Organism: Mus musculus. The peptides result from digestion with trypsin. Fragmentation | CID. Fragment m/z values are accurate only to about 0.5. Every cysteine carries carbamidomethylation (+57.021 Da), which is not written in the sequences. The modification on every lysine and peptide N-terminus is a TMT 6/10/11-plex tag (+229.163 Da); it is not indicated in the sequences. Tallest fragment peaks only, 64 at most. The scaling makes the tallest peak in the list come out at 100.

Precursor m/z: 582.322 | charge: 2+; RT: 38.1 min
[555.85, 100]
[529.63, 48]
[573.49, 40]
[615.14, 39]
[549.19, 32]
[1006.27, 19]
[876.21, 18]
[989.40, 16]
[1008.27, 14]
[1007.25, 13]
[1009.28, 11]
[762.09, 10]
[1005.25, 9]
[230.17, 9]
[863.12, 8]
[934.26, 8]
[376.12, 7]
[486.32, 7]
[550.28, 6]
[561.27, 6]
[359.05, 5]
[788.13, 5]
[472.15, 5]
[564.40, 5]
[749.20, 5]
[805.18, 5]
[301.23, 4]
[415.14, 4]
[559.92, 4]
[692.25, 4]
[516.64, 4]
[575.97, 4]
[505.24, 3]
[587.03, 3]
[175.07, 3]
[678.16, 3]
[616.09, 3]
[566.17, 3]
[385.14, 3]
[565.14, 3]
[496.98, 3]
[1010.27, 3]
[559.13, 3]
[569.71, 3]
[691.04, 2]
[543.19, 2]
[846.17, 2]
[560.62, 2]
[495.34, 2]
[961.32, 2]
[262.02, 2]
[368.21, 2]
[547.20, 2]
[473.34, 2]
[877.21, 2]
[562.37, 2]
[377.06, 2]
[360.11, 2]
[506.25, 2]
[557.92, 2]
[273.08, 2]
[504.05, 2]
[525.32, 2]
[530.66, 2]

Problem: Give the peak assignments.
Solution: [(175.07, "y1+ +R"), (549.19, "y4+ +FNL"), (678.16, "y5+ +E"), (749.20, "y6+ +A"), (863.12, "y7+ +N"), (301.23, "b1+ +A"), (415.14, "b2+ +N"), (615.14, "b4+ +AE"), (762.09, "b5+ +F"), (876.21, "b6+ +N"), (989.40, "b7+ +L"), (385.14, "y3-NH3+"), (846.17, "y7-NH3+"), (273.08, "a1+"), (573.49, "precursor-H2O++"), (550.28, "y4+ M+1"), (616.09, "b4+ M+1"), (877.21, "b6+ M+1")]

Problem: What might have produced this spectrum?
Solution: ANAEFNLR (0.99)

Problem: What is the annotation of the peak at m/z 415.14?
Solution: mz=415.14; ion=b2+; description=the first 2 residues (AN), charge 1+